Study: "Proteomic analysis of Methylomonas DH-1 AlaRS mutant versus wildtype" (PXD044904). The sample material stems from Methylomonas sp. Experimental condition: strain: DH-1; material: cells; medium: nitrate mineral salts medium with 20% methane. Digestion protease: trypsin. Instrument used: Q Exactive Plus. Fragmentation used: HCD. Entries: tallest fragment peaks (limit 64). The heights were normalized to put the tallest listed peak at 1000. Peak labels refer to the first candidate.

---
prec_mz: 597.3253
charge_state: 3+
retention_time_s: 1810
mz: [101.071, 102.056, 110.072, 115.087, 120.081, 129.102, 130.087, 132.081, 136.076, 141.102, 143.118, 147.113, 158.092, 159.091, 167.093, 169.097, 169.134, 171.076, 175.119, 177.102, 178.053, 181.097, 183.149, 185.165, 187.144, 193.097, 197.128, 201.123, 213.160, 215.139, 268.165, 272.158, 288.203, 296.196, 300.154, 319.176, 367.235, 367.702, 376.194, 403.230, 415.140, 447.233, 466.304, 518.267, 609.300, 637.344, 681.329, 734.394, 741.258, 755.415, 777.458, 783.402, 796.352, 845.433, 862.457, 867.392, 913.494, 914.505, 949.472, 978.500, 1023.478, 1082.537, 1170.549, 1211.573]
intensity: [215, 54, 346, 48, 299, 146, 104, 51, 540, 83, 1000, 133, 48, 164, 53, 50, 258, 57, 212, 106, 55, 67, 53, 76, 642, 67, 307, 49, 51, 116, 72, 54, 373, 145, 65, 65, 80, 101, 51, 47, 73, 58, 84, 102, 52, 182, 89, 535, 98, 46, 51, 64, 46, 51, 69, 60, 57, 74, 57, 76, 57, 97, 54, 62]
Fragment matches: 175.119: y1, 288.203: y2, 403.230: y3, 637.344: y5, 319.176: y5++, 734.394: y6, 367.702: y6++, 862.457: y7, 1082.537: y9, 1211.573: y10, 268.165: b2, 367.235: b3, 466.304: b4, 158.092: y1-NH3, 845.433: y7-NH3, 143.118: a1, 169.134: internal PV-CO, 185.165: internal VI-CO, 197.128: internal PV, 213.160: internal VI, 296.196: internal PVV, 300.154: internal IEG, 101.071: imm. Q, 102.056: imm. E, 110.072: imm. H, 136.076: imm. Y
Candidate peptides: {"[Carbamidomethyl]-LPVVIEGYQPPHDLR": "moderate"}
Neutral mass: 1788.954 Da